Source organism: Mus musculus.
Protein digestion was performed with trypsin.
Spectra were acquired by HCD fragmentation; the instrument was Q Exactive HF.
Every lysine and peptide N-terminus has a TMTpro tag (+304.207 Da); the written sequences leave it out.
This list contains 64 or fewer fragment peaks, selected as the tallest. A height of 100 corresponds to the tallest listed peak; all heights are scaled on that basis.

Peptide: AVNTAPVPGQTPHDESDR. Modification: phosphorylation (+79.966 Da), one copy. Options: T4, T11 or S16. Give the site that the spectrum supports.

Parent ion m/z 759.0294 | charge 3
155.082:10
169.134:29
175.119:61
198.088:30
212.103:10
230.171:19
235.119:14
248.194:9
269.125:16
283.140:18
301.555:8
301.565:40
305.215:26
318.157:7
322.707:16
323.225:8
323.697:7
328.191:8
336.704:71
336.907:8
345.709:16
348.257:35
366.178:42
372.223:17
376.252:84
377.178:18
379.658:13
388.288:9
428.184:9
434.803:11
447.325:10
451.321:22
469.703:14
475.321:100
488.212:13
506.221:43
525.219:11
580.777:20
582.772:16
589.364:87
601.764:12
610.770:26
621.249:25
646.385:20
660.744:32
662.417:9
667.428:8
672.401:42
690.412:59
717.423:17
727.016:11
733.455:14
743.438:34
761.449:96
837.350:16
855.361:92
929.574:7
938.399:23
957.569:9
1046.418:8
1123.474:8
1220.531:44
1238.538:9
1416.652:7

What is seen for y(4) at 506.221, y(5) at 621.249 and y(7) at 855.361 fits T11 and does not fit S16. For b(4) at 690.412, b(5) at 761.449 and b(7) at 957.569, T11 gives a match and placement on T4 gives none. The modified residue is T11: AVNTAPVPGQT[+79.9663]PHDESDR.

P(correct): 0.99
Peak identities: b(2) = 475.321, b(5) = 761.449, y(7) = 855.361, b(3) = 589.364, b(1) = 376.252, y(1) = 175.119, b(4) = 690.412, y(11)-H3PO4 = 1220.531, y(4) = 506.221, b(4)-H2O = 672.401, a(1) = 348.257, b(5)-H2O = 743.438, y(11)-H3PO4++ = 610.770, intact tag = 305.215, y(5) = 621.249, y(8)-H3PO4 = 938.399, int. PGQ = 283.140, y(3) = 377.178, y(7)-H2O = 837.350, int. PH = 235.119, y(8)-H3PO4++ = 469.703, a(5) = 733.455, y(4)-H2O = 488.212, y(6)++ = 379.658, int. PG = 155.082, a(2) = 447.325, y(7)++ = 428.184, a(4) = 662.417, b(7) = 957.569, y(10)-H3PO4 = 1123.474, a(7) = 929.574, y(13)-H3PO4 = 1416.652